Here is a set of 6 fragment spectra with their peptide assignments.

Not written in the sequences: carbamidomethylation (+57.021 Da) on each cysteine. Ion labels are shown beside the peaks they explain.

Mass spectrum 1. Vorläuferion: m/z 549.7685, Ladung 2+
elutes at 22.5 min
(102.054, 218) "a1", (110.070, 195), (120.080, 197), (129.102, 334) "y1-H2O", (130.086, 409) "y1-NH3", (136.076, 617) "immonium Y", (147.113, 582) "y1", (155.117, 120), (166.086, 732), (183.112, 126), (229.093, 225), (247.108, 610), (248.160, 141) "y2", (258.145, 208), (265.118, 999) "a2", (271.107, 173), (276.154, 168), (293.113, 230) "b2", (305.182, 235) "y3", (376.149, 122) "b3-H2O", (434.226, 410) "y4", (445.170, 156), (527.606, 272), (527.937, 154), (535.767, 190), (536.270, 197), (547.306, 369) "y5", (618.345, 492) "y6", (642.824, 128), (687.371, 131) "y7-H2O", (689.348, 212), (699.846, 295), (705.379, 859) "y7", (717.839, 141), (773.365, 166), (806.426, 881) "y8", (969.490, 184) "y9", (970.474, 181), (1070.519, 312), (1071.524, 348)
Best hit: Q[Deamidated]YTSAIEGTK (confidence 99%)

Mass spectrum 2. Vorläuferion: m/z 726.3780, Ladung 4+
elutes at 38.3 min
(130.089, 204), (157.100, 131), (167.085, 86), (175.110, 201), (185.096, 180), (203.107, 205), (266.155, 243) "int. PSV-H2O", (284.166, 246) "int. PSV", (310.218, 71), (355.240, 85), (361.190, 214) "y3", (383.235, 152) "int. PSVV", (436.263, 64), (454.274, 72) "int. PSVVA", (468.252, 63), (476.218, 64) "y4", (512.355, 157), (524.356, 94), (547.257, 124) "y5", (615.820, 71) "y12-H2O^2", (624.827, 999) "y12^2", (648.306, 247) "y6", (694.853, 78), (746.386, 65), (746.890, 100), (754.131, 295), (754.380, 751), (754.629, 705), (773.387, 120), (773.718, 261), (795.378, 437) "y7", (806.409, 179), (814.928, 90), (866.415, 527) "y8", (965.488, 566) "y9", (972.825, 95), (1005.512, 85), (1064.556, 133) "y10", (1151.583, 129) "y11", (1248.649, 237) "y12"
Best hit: GKQAKVLENAEGARTTPSVVAFTADGER (confidence 90%)

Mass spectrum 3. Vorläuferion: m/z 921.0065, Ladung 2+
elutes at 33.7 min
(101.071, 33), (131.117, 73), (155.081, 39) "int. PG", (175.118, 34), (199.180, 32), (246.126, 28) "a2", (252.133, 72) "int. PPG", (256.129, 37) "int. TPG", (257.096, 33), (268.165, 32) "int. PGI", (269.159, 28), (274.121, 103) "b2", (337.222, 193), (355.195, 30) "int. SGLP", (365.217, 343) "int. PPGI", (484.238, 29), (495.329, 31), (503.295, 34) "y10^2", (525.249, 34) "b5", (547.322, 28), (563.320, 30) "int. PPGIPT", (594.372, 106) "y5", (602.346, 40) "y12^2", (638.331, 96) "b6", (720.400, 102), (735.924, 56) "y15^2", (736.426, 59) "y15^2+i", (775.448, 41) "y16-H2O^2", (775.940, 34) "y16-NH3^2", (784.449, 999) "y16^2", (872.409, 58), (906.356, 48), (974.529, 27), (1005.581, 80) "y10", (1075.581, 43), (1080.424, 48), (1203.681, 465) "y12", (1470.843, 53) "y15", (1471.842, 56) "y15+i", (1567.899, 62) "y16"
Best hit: LCPPGIPTPGSGLPPPRK (confidence 90%)

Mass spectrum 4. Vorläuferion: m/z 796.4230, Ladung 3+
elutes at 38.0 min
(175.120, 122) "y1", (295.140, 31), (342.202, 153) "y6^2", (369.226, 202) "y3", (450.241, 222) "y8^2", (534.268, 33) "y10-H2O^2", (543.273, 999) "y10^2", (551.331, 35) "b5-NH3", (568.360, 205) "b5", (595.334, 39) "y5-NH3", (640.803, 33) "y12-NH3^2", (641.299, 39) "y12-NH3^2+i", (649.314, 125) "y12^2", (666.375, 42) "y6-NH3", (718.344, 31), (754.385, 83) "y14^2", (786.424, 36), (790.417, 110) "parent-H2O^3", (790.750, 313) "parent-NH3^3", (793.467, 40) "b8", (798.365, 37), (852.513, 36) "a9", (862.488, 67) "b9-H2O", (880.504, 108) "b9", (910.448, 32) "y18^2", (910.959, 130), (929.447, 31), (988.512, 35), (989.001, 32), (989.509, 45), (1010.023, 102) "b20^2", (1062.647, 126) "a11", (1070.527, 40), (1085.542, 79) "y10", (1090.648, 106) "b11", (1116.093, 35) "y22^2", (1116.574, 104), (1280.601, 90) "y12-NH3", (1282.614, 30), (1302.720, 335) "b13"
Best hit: RAVLQPGASPLPDGESEASRPPR (confidence 90%)

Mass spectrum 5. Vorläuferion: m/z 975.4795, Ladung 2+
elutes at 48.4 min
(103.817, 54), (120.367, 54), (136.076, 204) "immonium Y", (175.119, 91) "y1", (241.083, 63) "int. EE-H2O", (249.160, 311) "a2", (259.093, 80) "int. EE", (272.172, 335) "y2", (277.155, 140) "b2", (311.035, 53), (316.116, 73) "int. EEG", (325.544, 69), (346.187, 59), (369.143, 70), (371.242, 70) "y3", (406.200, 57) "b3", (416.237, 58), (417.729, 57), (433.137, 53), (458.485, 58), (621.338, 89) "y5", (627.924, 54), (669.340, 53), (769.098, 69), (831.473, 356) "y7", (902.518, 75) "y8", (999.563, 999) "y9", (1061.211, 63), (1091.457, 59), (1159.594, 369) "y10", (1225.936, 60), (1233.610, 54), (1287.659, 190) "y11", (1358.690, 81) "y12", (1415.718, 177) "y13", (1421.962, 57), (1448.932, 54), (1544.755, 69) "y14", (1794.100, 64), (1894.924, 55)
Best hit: YLEEGAQCPAPLSYVPR (confidence 99%)

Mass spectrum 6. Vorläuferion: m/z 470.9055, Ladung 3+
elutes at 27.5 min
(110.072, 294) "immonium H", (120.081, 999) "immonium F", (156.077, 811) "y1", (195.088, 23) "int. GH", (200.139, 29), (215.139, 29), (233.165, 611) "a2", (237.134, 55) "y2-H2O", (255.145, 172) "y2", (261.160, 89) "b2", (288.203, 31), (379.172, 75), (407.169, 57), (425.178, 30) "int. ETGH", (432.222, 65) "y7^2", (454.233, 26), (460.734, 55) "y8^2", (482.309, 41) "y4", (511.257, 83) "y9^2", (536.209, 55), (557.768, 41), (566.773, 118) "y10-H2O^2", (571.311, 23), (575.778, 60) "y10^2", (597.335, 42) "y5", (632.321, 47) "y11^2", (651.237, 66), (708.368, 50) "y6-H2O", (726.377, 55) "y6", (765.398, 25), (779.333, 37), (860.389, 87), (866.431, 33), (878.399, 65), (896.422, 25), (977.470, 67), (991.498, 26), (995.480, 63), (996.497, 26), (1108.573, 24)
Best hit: FLETGHEDKVVH (confidence 99%)

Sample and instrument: Taxon: Homo sapiens. Fragmentation was carried out by HCD.